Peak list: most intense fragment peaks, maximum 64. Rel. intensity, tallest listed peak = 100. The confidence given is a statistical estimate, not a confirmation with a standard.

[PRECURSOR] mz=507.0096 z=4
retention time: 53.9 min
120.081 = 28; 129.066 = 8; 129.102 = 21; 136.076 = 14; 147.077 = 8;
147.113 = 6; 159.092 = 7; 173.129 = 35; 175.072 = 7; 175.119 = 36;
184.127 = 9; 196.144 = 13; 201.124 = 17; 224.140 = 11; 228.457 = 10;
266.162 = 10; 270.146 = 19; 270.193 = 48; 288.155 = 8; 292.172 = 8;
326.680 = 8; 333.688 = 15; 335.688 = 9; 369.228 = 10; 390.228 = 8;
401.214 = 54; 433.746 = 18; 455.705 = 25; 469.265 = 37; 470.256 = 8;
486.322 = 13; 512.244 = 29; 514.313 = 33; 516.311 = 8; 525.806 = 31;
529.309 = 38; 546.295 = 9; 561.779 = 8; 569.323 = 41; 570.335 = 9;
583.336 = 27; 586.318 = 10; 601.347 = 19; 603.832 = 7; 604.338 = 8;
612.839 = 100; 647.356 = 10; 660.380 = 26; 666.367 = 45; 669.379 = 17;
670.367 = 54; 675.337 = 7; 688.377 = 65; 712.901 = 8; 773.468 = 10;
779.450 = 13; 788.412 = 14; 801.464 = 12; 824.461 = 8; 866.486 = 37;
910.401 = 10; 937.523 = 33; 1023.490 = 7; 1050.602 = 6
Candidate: HASREEAELVQQMAANIK
P(correct): 90%
Mods: none | Formula: C84H141N27O29S | Mass error: -0.8 ppm | From protein: Transmembrane protein 120B (TMEM120B, A0PK00) | Protein positions: 67-84 | Species: Homo sapiens | Precursor neutral mass: 2024.009 Da
Identified fragments: 512.244 b9^2+, 455.705 b8^2+, 129.102 y1-H2O, 910.401 b8, 647.356 y6, 561.779 b10^2+, 516.311 y5, 1023.490 b9, 147.113 y1
Probably mixed in: RLPFSSLSSLASLHKPER [z=4] - 175.119 y1, 270.193 b2, 401.214 y3, 514.313 b4, 529.309 y4, 601.347 b5, 666.367 y5, 688.377 b6, 779.450 y6, 801.464 b7, 866.486 y7, 937.523 y8, 1050.602 y9

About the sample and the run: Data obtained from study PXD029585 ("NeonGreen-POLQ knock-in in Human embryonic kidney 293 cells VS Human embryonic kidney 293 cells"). Biological source: Homo sapiens. Conditions of this sample: strain: HEK-293T; material: nuclear extract; extract: mNeonGreen-Trap immunoprecipitation. The protease here was trypsin. The measurements used Orbitrap Exploris 480 as the mass spectrometer and HCD for fragmentation.